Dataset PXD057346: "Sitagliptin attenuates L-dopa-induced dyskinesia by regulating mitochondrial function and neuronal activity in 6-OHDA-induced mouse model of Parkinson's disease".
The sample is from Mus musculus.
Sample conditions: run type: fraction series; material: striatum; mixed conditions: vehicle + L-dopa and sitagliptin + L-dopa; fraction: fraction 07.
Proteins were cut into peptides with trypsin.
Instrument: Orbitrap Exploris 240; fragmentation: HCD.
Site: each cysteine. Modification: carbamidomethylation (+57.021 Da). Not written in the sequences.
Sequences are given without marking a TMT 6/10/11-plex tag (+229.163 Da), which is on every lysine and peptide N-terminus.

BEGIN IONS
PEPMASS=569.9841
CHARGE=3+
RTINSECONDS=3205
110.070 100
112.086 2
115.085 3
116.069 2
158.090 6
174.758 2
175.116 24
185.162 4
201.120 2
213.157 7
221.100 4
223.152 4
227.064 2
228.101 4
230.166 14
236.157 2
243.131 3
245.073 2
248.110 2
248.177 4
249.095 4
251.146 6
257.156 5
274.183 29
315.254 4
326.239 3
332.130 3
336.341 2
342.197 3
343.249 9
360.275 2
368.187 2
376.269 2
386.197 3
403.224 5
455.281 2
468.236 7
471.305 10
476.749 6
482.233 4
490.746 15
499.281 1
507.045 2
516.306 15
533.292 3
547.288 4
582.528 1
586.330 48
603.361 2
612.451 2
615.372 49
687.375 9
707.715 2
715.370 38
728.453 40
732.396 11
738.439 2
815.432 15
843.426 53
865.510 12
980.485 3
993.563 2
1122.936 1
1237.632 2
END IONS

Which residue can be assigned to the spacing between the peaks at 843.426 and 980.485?
Delta = 137.059; match: histidine (H) (residue mass 137.059).

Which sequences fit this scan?
IQDEQHLVIEVR
ID confidence: almost certain, 99%

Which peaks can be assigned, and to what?
110.070  imm. H
112.086  imm. R-17
158.090  y1-17
175.116  y1
185.162  internal LV-28
213.157  internal LV
223.152  internal HL-28
227.064  internal DE-18
230.166  whole tag
243.131  internal IE
245.073  internal DE
251.146  internal HL
257.156  y2-17
274.183  y2
315.254  a1
326.239  internal LVI
342.197  internal VIE
343.249  b1
386.197  y3-17
403.224  y3
455.281  internal LVIE
471.305  b2
482.233  b6-17^2+
490.746  b6^2+
499.281  y4-17
516.306  y4
547.288  b7^2+
586.330  b3
615.372  y5
687.375  a4
715.370  b4
728.453  y6
815.432  a5
843.426  b5
865.510  y7
980.485  b6
993.563  y8
1237.632  y10

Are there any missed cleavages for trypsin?
It has none.

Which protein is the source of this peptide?
Ubiquitin carboxyl-terminal hydrolase 32 (Usp32, F8VPZ3), residues 692 to 703.